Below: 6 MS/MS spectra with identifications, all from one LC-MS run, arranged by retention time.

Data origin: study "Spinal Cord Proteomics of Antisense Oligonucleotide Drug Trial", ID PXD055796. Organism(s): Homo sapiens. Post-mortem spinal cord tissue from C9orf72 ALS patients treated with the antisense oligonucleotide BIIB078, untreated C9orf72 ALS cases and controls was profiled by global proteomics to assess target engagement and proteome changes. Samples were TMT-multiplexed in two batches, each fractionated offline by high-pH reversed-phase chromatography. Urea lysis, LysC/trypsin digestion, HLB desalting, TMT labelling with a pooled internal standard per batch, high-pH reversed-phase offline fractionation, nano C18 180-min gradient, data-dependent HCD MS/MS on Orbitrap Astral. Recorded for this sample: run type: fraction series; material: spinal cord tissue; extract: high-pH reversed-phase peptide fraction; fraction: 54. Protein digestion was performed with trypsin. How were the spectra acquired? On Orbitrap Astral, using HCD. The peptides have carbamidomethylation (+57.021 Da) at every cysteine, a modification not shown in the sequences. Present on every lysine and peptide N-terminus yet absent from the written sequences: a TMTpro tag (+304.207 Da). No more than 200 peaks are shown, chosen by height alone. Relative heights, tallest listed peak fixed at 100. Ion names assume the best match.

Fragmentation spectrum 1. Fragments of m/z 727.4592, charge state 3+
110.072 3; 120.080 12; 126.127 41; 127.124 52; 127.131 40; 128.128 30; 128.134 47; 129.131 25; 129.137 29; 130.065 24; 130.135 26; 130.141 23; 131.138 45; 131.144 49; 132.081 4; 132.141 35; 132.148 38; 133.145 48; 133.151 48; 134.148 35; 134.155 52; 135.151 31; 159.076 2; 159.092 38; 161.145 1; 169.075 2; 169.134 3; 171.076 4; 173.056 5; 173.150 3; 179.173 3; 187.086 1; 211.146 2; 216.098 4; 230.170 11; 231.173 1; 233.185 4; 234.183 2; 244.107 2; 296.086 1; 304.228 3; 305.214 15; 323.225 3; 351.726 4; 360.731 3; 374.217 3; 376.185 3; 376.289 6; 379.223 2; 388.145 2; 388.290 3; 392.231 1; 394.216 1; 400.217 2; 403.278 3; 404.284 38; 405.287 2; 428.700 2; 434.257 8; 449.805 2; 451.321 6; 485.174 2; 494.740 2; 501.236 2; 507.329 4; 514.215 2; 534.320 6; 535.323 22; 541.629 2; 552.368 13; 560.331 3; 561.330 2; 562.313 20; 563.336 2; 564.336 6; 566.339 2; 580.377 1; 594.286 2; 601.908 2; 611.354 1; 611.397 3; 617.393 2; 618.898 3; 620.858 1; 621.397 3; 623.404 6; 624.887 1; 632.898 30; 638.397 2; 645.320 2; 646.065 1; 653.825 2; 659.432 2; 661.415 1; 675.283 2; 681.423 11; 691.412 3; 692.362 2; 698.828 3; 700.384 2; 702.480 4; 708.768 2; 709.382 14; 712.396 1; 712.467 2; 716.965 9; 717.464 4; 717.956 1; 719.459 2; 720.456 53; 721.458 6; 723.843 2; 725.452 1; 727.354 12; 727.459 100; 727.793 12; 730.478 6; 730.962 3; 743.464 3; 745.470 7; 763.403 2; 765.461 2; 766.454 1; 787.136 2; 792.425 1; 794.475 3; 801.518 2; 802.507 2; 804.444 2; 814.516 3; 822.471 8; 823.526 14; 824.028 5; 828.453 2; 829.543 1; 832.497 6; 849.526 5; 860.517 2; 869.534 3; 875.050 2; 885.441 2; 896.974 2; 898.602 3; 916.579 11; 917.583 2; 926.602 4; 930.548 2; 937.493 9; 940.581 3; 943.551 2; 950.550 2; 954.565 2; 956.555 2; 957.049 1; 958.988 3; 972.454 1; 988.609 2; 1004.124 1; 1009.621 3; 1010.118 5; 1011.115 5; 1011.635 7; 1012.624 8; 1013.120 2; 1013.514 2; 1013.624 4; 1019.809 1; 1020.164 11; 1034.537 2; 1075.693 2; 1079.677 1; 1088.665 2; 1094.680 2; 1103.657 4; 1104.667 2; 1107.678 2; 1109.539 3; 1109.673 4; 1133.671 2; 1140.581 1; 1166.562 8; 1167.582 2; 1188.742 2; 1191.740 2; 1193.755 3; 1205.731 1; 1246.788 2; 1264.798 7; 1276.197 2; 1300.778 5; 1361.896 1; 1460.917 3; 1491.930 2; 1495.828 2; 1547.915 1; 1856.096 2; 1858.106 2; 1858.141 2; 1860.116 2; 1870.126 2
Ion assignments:
- 126.127: reporter
- 127.124: reporter
- 127.131: reporter
- 128.128: reporter
- 128.134: reporter
- 129.131: reporter
- 129.137: reporter
- 130.135: reporter
- 130.141: reporter
- 131.138: reporter
- 131.144: reporter
- 132.141: reporter
- 132.148: reporter
- 133.145: reporter
- 133.151: reporter
- 134.148: reporter
- 134.155: reporter
- 135.151: reporter
- 211.146: internal-PL
- 305.214: cleaved tag
- 351.726: y4-H2O(2+)
- 360.731: y4(2+)
- 376.289: a1
- 404.284: b1
- 405.287: b1+i
- 451.321: y1
- 507.329: a2
- 535.323: b2
- 552.368: y2
- 617.393: internal-SKP
- 623.404: y3
- 632.898: b6(2+)
- 681.423: b7(2+)
- 717.464: a4
- 720.456: y4
- 721.458: y4+i
- 727.459: precursor(3+)
- 727.793: precursor(3+)+i
- 730.478: internal-PLSK
- 730.962: b8(2+)
- 745.470: b4
- 801.518: y5-H2O
- 802.507: y5-NH3
- 814.516: y10-H2O(2+)
- 823.526: y10(2+)
- 824.028: y10(2+)+i
- 832.497: b5
- 916.579: y6
- 917.583: y6+i
- 926.602: internal-PLSKPV
- 1246.788: b6-H2O
- 1264.798: b6
- 1460.917: b8
Rank 1: VMPLSKPVPATK [very high, 99%]
Precursor error: -1.2 ppm

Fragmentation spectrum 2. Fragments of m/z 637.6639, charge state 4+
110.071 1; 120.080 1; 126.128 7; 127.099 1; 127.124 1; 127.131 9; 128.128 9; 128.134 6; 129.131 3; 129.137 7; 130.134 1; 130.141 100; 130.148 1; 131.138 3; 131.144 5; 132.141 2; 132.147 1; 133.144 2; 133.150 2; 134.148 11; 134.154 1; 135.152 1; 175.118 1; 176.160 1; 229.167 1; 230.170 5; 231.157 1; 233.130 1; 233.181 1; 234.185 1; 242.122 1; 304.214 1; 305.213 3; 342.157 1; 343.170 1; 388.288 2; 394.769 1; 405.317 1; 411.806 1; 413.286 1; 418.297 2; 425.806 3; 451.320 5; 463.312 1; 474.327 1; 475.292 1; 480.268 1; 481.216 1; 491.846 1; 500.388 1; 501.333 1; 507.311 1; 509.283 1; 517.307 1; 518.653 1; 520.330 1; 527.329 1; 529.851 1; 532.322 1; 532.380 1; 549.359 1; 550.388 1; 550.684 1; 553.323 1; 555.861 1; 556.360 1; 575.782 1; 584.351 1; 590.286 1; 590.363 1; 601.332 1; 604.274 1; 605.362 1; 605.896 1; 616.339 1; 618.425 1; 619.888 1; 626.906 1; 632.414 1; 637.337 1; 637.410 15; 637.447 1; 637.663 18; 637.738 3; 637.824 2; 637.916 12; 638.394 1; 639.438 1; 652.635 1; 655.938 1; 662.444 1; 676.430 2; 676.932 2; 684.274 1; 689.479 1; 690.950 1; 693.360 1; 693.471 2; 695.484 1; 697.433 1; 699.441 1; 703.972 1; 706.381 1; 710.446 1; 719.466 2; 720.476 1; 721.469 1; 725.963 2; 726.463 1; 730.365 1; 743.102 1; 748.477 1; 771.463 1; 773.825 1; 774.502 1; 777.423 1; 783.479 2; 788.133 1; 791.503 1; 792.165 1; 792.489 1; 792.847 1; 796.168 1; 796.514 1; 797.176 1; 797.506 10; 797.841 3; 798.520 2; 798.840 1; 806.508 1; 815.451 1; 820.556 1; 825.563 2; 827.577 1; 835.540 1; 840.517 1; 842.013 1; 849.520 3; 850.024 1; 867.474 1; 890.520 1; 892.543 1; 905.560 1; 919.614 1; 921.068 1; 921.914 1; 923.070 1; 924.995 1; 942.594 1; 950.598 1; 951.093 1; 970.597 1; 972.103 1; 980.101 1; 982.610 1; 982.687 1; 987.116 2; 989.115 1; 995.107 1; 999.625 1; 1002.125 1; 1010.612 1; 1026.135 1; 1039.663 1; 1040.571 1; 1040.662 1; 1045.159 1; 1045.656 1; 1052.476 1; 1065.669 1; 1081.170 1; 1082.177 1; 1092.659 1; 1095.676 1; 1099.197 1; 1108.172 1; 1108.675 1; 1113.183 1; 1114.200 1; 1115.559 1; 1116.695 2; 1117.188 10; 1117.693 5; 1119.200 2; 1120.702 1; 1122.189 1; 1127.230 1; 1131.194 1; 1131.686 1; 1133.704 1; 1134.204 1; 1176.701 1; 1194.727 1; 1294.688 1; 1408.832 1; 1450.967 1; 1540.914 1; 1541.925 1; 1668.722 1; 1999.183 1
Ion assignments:
- 126.128: reporter
- 127.124: reporter
- 127.131: reporter
- 128.128: reporter
- 128.134: reporter
- 129.131: reporter
- 129.137: reporter
- 130.134: reporter
- 130.141: reporter
- 130.148: reporter
- 131.138: reporter
- 131.144: reporter
- 132.141: reporter
- 132.147: reporter
- 133.144: reporter
- 133.150: reporter
- 134.148: reporter
- 134.154: reporter
- 135.152: reporter
- 305.213: cleaved tag
- 418.297: b1
- 425.806: b2(2+)
- 451.320: y1
- 474.327: b3(2+)
- 491.846: y3(2+)
- 549.359: y4(2+)
- 550.388: y2
- 555.861: b4(2+)
- 556.360: b4(2+)+i
- 601.332: internal-PYGALV
- 619.888: b6(2+)
- 637.663: precursor(4+)
- 637.916: precursor(4+)+i
- 676.430: b7(2+)
- 676.932: b7(2+)+i
- 690.950: y7(2+)
- 719.466: y8(2+)
- 725.963: b8(2+)
- 726.463: b8(2+)+i
- 783.479: b9(2+)
- 792.489: y9-NH3(2+)
- 840.517: y10-H2O(2+)
- 849.520: y10(2+)
- 850.024: y10(2+)+i
- 982.687: y3
- 999.625: b10(2+)
- 1065.669: y11(2+)
Rank 1: LKPYGALVDKVK [very high, 99%]
Precursor error: -1.6 ppm

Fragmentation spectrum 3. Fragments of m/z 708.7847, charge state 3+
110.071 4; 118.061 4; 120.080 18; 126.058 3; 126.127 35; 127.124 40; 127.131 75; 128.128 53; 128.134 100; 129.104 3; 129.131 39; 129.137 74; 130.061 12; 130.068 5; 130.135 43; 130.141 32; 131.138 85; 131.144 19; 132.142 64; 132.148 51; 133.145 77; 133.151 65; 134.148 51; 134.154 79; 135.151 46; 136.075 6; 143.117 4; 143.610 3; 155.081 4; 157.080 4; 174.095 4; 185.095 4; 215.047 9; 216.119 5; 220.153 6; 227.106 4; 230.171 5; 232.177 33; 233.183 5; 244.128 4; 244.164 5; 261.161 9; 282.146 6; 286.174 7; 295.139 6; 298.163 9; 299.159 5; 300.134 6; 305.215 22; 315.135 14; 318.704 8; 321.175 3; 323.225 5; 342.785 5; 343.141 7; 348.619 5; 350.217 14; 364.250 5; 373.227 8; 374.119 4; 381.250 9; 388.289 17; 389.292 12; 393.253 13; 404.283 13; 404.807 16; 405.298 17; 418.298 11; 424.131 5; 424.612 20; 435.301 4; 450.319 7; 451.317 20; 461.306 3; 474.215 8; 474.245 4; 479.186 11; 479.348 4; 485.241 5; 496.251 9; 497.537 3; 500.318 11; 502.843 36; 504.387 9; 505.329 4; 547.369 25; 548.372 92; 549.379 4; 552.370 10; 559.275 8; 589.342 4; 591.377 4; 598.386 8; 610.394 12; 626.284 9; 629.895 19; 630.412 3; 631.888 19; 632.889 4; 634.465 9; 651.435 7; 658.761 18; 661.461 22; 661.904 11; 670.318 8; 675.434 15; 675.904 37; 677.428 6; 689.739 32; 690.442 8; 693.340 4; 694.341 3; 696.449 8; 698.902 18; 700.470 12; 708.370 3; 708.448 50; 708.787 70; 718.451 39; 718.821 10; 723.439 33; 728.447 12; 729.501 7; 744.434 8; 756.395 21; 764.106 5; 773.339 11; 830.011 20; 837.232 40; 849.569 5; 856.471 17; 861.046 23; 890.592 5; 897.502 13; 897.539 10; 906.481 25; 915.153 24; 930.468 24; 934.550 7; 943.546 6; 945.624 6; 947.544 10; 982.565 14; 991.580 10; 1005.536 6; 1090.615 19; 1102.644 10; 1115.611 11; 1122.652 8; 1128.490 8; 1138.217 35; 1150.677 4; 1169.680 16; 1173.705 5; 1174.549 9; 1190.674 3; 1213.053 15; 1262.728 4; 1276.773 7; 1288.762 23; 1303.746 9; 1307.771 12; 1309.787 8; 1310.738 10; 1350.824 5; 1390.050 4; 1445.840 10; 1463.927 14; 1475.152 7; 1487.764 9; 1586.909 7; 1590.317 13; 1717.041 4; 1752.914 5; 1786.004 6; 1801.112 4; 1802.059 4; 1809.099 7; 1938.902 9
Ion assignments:
- 126.127: reporter
- 127.124: reporter
- 127.131: reporter
- 128.128: reporter
- 128.134: reporter
- 129.131: reporter
- 129.137: reporter
- 130.135: reporter
- 130.141: reporter
- 131.138: reporter
- 131.144: reporter
- 132.142: reporter
- 132.148: reporter
- 133.145: reporter
- 133.151: reporter
- 134.148: reporter
- 134.154: reporter
- 135.151: reporter
- 305.215: cleaved tag
- 404.283: b1
- 451.317: y1
- 502.843: b4(2+)
- 548.372: y2
- 549.379: y2+i
- 552.370: b5(2+)
- 661.461: y3
- 675.904: b7(2+)
- 700.470: internal-KPAV
- 708.787: precursor(3+)
- 723.439: b8-H2O(2+)
- 861.046: y10(2+)
- 1102.644: y7-H2O
- 1173.705: y8-H2O
- 1288.762: y9
- 1350.824: b7
Rank 1: VKPAVCSLLPK [very high, 99%]
Precursor error: +0.0 ppm

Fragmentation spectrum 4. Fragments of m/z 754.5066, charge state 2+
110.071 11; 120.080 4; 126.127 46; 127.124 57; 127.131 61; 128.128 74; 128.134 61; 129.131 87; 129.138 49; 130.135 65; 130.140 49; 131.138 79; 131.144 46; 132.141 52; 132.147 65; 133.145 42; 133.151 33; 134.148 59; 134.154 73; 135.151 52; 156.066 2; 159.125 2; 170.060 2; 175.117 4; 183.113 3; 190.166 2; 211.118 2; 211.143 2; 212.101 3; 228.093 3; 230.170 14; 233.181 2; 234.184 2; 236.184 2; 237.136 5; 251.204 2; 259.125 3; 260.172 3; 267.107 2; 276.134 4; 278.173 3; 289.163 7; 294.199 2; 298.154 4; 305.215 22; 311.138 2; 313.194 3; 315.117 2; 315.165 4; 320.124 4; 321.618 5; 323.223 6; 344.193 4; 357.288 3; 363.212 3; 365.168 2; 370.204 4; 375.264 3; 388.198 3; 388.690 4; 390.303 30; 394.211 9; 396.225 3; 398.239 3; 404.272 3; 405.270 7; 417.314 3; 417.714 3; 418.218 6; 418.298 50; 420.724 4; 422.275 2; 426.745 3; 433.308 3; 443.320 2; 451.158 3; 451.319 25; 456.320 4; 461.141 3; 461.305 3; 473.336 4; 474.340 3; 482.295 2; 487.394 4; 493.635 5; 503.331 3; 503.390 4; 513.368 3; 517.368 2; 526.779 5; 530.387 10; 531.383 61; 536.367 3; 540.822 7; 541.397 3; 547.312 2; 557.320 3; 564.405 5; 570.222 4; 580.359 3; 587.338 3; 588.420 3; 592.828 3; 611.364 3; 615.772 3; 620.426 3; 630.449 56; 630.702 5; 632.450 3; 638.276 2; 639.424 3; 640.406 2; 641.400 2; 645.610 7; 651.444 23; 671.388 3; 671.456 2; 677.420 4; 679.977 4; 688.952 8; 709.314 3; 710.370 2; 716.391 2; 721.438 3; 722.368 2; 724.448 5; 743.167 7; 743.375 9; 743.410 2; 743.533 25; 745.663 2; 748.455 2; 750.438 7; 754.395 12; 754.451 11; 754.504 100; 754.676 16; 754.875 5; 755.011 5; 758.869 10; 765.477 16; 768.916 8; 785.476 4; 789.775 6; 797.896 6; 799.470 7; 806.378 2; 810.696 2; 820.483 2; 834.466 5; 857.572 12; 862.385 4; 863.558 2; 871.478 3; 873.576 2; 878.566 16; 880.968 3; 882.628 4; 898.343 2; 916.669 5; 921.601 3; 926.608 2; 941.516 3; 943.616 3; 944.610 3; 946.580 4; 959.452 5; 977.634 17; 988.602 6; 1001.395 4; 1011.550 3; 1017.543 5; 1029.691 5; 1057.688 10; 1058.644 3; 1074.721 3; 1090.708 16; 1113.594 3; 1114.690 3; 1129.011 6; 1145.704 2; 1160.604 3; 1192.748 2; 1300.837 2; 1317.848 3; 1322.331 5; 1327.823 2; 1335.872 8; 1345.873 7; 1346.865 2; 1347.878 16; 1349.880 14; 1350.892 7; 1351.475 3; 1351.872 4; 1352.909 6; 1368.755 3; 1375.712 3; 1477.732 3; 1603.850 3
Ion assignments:
- 126.127: reporter
- 127.124: reporter
- 127.131: reporter
- 128.128: reporter
- 128.134: reporter
- 129.131: reporter
- 129.138: reporter
- 130.135: reporter
- 130.140: reporter
- 131.138: reporter
- 131.144: reporter
- 132.141: reporter
- 132.147: reporter
- 133.145: reporter
- 133.151: reporter
- 134.148: reporter
- 134.154: reporter
- 135.151: reporter
- 305.215: cleaved tag
- 315.165: internal-LNS
- 390.303: a1
- 418.298: b1
- 433.308: y1-H2O
- 451.319: y1
- 503.390: a2
- 513.368: b2-H2O
- 531.383: b2
- 564.405: y2
- 630.449: b3
- 651.444: y3
- 743.533: b4
- 748.455: y4-NH3
- 754.504: precursor(2+)
- 755.011: precursor(2+)+i
- 765.477: y4
- 857.572: b5
- 878.566: y5
- 926.608: b6-H2O
- 977.634: y6
- 1029.691: a7
- 1057.688: b7
- 1090.708: y7
Rank 1: LIVLNSLK [high, 85%]; LLVLNSLK [very low, 10%]
Precursor error: -0.5 ppm

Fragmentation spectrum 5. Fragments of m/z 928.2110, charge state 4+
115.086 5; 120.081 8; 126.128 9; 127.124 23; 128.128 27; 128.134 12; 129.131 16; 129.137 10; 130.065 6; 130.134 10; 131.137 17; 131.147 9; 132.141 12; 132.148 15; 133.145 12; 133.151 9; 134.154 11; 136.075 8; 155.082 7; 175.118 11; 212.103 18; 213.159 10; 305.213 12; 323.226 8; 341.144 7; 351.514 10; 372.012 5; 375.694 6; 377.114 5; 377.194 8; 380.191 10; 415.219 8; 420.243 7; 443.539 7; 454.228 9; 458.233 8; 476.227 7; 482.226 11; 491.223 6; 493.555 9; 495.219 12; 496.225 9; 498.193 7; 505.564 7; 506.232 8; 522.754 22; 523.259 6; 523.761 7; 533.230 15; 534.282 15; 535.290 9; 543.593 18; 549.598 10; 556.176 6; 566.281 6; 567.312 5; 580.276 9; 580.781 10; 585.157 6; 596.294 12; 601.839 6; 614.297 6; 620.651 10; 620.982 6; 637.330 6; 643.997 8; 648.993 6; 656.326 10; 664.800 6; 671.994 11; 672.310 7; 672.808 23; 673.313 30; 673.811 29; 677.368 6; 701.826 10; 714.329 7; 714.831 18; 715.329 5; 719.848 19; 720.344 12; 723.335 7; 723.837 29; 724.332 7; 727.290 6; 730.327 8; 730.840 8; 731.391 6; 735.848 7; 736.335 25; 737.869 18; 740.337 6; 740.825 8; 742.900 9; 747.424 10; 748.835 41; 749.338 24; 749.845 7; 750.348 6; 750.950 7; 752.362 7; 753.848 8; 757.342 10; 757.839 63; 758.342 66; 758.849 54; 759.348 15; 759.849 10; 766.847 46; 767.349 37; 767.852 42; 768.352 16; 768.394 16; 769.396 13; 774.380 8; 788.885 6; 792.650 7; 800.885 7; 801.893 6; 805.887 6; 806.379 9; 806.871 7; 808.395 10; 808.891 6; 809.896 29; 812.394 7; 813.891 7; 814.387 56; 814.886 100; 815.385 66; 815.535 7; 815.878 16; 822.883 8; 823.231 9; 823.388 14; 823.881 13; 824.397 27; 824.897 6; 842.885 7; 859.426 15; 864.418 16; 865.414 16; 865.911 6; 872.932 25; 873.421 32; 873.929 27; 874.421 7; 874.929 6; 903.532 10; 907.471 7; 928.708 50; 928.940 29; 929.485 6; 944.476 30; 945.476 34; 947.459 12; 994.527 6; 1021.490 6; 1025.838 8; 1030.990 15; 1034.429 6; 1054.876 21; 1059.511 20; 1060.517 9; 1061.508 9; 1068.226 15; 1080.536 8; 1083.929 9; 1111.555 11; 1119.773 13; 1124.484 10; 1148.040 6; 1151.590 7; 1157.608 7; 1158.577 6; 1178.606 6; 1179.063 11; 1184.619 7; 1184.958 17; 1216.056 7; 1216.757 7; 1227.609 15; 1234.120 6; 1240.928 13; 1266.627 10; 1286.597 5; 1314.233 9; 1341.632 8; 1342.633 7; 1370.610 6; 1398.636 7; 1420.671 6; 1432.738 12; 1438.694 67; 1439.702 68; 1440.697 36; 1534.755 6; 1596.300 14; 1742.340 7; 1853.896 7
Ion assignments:
- 120.081: Imm-F
- 126.128: reporter
- 127.124: reporter
- 128.128: reporter
- 128.134: reporter
- 129.131: reporter
- 129.137: reporter
- 130.134: reporter
- 131.137: reporter
- 131.147: reporter
- 132.141: reporter
- 132.148: reporter
- 133.145: reporter
- 133.151: reporter
- 134.154: reporter
- 155.082: internal-PG
- 175.118: y1
- 212.103: internal-NP
- 213.159: internal-IV
- 305.213: cleaved tag
- 341.144: internal-GPAD
- 375.694: b4-H2O(2+)
- 380.191: internal-PGGPA
- 415.219: internal-VISD
- 420.243: b1
- 454.228: internal-PADGL
- 458.233: b5(2+)
- 495.219: internal-PGGPAD
- 522.754: b6(2+)
- 523.259: b6(2+)+i
- 523.761: b6(2+)+2i
- 533.230: y4
- 534.282: b2
- 535.290: b2+i
- 567.312: internal-PADGLL
- 614.297: y11(2+)
- 672.808: b9(2+)
- 673.313: b9(2+)+i
- 673.811: b9(2+)+2i
- 714.329: b10-H2O(2+)
- 714.831: b10-NH3(2+)
- 715.329: b10-NH3(2+)+i
- 719.848: y14(2+)
- 720.344: y14(2+)+i
- 723.335: b10(2+)
- 757.342: y6-NH3
- 757.839: b11-H2O(2+)
- 758.342: b11-NH3(2+)
- 758.849: b11-NH3(2+)+i
- 759.348: b11-NH3(2+)+2i
- 759.849: b11-NH3(2+)+3i
- 766.847: b11(2+)
- 767.349: b11(2+)+i
- 767.852: b11(2+)+2i
- 768.352: b11(2+)+3i
- 768.394: b4
- 769.396: b4+i
- 774.380: y6
- 814.387: b12-H2O(2+)
- 814.886: b12-NH3(2+)
- 815.385: b12-NH3(2+)+i
- 823.388: b12(2+)
- 864.418: b13-NH3(2+)
- 872.932: b13(2+)
- 944.476: y8
- 945.476: y8+i
- 1021.490: b16-H2O(2+)
- 1059.511: y9
- 1060.517: y9+i
- 1227.609: y11
- 1266.627: y12-H2O
- 1341.632: y13
- 1342.633: y13+i
- 1420.671: y14-H2O
- 1438.694: y14
- 1439.702: y14+i
- 1440.697: y14+2i
- 1534.755: y15-NH3
Rank 1: DNPHFENGETSIVISDVLPGGPADGLLQENDR [very high, 99%]
Precursor error: -1.2 ppm

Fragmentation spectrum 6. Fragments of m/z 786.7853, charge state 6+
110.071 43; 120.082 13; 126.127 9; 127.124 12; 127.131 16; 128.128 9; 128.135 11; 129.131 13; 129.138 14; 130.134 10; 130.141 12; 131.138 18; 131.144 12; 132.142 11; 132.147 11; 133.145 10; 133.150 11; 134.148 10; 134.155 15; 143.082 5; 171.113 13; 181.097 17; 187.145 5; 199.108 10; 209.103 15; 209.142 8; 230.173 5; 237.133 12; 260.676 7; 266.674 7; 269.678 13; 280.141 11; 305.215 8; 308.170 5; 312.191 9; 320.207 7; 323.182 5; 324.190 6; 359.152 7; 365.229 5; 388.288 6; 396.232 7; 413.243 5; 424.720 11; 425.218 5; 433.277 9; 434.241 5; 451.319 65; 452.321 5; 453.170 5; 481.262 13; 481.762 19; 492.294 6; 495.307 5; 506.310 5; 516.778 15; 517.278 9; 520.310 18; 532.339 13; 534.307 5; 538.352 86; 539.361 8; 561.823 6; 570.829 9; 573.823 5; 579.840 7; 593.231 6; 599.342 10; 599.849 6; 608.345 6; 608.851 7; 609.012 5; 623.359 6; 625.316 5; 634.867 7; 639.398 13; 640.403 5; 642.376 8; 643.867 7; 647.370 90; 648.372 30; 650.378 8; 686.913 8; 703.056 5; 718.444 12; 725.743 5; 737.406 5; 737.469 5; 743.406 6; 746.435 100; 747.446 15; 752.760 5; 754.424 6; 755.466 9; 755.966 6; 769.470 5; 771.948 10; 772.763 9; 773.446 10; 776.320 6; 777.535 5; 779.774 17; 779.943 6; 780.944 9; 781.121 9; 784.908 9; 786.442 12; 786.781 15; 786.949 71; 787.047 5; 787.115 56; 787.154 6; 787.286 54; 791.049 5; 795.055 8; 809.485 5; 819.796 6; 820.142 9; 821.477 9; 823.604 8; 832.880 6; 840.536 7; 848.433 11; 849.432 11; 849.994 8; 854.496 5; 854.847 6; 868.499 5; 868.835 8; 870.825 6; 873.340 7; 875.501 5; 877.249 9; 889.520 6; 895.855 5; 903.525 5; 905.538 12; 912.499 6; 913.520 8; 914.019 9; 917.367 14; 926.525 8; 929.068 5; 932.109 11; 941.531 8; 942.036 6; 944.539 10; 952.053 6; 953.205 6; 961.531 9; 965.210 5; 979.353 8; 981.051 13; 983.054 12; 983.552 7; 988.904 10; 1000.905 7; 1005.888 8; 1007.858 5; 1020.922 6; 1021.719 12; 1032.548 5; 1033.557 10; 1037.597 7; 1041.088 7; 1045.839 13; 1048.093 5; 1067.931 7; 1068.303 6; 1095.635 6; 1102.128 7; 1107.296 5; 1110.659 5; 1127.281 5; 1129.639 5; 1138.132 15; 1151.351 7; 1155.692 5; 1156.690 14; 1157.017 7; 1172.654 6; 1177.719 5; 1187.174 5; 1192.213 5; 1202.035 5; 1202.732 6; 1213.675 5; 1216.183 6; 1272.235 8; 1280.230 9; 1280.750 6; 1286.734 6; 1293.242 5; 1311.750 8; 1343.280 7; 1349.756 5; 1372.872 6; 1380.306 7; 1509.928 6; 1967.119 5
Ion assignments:
- 110.071: Imm-H
- 120.082: Imm-F
- 126.127: reporter
- 127.124: reporter
- 127.131: reporter
- 128.128: reporter
- 128.135: reporter
- 129.131: reporter
- 129.138: reporter
- 130.134: reporter
- 130.141: reporter
- 131.138: reporter
- 131.144: reporter
- 132.142: reporter
- 132.147: reporter
- 133.145: reporter
- 133.150: reporter
- 134.148: reporter
- 134.155: reporter
- 143.082: internal-AA
- 171.113: internal-GI
- 181.097: internal-PT-H2O
- 199.108: internal-PT
- 209.103: internal-AH
- 237.133: internal-HV
- 260.676: y2-H2O(2+)
- 269.678: y2(2+)
- 280.141: internal-AAH
- 305.215: cleaved tag
- 308.170: internal-AHV
- 312.191: internal-PTL
- 320.207: y3(2+)
- 413.243: internal-PTLT
- 433.277: b1
- 451.319: y1
- 452.321: y1+i
- 453.170: internal-HAED
- 532.339: b2
- 538.352: y2
- 625.316: y9(2+)
- 639.398: y3
- 640.403: y3+i
- 647.370: b3
- 648.372: b3+i
- 718.444: a4
- 746.435: b4
- 786.781: precursor(6+)
- 786.949: precursor(6+)+i
- 787.115: precursor(6+)+2i
- 787.286: precursor(6+)+3i
- 821.477: y13-H2O(2+)
- 912.499: y6
- 926.525: b6-H2O
- 944.539: b6
- 953.205: y24(3+)
- 1048.093: b18(2+)
- 1138.132: b20-H2O(2+)
- 1202.035: b32(3+)
- 1286.734: b10
Rank 1: QVDVPTLTGAFGILAAHVPTLQVLRPGLVVVHAEDGTTSK [high, 90%]
Precursor error: +0.2 ppm